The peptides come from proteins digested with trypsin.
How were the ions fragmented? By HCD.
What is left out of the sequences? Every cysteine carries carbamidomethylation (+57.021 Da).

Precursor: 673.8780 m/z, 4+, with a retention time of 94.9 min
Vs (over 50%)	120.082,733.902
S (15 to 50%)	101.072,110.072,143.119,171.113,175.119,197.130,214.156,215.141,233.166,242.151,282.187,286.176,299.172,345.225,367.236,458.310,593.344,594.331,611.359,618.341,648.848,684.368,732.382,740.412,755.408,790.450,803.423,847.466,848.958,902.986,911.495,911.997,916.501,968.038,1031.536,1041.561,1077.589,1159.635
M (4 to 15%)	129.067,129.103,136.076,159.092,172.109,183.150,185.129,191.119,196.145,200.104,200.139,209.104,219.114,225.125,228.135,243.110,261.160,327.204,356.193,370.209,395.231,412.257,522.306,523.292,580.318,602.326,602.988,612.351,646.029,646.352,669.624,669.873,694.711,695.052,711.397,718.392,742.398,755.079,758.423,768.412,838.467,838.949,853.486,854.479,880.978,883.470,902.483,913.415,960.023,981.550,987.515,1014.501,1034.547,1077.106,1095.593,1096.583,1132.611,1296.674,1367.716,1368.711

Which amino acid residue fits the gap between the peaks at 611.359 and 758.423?
That is a gap of 147.064, so it matches phenylalanine (F) (residue mass 147.068).

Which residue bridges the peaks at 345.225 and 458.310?
Peak-to-peak difference 113.085; matches leucine or isoleucine (L/I), residue mass 113.084.

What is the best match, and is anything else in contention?
QLGLQAFLQNLVAHKDIANCLAVR (99%)

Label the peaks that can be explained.
a1 101.072, imm(H) 110.072, imm(F) 120.082, internal-LG-CO 143.119, internal-LG 171.113, internal-QA-CO 172.109, y1 175.119, internal-IA 185.129, internal-AF-CO 191.119, internal-QA 200.104, internal-NL-CO 200.139, internal-AH 209.104, a2 214.156, internal-AF 219.114, b2-NH3 225.125, internal-NL 228.135, internal-FL-CO 233.166, b2 242.151, internal-QN 243.110, internal-FL 261.160, b3 299.172, internal-NLV 327.204, y3 345.225, internal-LQN 356.193, internal-GLQA 370.209, b4-NH3 395.231, b4 412.257, y4 458.310, b5-H2O 522.306, b5-NH3 523.292, y10^2 580.318, b6-H2O 593.344, b6-NH3 594.331, b6 611.359, y5 618.341, y11^2 648.848, parent-NH3^4 669.624, parent-NH3^4 M+1 669.873, y12^2 684.368, y18^3 694.711, y19^3 718.392, y6 732.382, y13^2 733.902, b7-H2O 740.412, b7 758.423, y14^2 790.450, y7 803.423, y15-H2O^2 838.467, y15-NH3^2 838.949, y15^2 847.466, b8-NH3 854.479, y16-H2O^2 902.483, y16-NH3^2 902.986, y16^2 911.495, y16^2 M+1 911.997, y8 916.501, y17^2 968.038, b9-H2O 981.550, y9-NH3 1014.501, y9 1031.536, y18^2 1041.561, b10-H2O 1095.593, b10-NH3 1096.583, y20-NH3^2 1132.611, y10 1159.635, y12 1367.716, y12 M+1 1368.711

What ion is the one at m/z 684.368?
Ion: y12^2. m/z: 684.368. Corresponds to the last 12 residues (AHKDIANCLAVR), charge 2+.

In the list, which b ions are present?
b2, b3, b4, b6 and b7.

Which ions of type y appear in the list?
y1, y3, y4, y5, y6, y7, y8, y9, y10, y11, y12, y13, y14, y15, y16, y17, y18 and y19.